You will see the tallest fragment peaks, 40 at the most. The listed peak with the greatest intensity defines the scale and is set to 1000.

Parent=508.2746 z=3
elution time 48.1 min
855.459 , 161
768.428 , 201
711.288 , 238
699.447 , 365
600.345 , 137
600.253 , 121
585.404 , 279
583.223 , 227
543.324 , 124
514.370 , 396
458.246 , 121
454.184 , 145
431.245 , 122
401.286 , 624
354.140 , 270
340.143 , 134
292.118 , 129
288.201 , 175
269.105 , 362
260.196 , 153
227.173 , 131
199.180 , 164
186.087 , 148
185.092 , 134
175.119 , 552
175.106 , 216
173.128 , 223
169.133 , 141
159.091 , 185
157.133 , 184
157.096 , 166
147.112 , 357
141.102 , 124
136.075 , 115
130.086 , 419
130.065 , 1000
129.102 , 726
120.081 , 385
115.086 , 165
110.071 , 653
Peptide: MHANEQLNAIIIR
Match confidence: firm
PTMs: none | Formula: C65H111N21O19S | Precursor error: -4.3 ppm | Share of listed intensity explained: 44% | Cleavages seen: 11 of 12
Marked peaks: 175.119: y1, 288.201: y2, 401.286: y3, 514.370: y4, 585.404: y5, 699.447: y6, 269.105: b2, 340.143: b3, 454.184: b4, 583.223: b5, 292.118: b5++, 711.288: b6, 186.087: internal-AN, 199.180: internal-II-CO, 227.173: internal-II, 110.071: Imm-H

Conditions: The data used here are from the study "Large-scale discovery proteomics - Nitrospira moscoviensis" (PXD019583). The sample under study is from Nitrospira moscoviensis. Conditions of this sample: run type: fraction series; strain: M-1; genome: NZ_CP011801.1; material: cells; medium: NOB mineral salts medium with nitrite; setting: membrane bioreactor, steady state; extract: soluble protein fraction, high pH reversed-phase fractionated; fraction: high pH fraction 6. The protein sample was treated with trypsin for digestion. The instrument in this experiment was Q Exactive.